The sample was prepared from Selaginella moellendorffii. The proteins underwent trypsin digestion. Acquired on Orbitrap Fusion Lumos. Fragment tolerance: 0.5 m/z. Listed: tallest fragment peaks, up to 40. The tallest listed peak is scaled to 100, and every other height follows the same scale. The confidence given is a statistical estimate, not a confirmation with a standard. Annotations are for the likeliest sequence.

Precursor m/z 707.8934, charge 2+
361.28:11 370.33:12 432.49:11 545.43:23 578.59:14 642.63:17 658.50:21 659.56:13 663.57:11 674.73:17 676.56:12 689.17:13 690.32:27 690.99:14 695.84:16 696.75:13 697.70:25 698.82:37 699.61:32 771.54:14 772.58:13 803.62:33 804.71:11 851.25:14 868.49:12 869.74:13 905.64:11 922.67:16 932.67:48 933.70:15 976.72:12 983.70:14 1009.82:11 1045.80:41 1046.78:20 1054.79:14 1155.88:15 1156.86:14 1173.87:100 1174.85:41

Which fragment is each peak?
432.49 y4 | 545.43 y5 +I | 674.73 y6 +E | 803.62 y7 +E | 932.67 y8 +E | 1045.80 y9 +L | 1173.87 y10 +Q | 370.33 b3 +IQQ | 983.70 b8 | 1054.79 b9 +A | 1155.88 b10 +T | 698.82 parent-H2O^2+ | 804.71 y7 isotope | 933.70 y8 isotope | 1046.78 y9 isotope | 1156.86 b10 isotope | 1174.85 y10 isotope

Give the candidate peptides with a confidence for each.
IQQLEEEIATLK 99%

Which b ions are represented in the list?
b3, b8, b9 and b10.

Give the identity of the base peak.
Assignment for m/z 1173.87: y10, i.e. the last 10 residues (QLEEEIATLK), charge 1+.

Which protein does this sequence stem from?
NAB domain-containing protein (SELMODRAFT_126235, D8SW70), residues 178 to 189.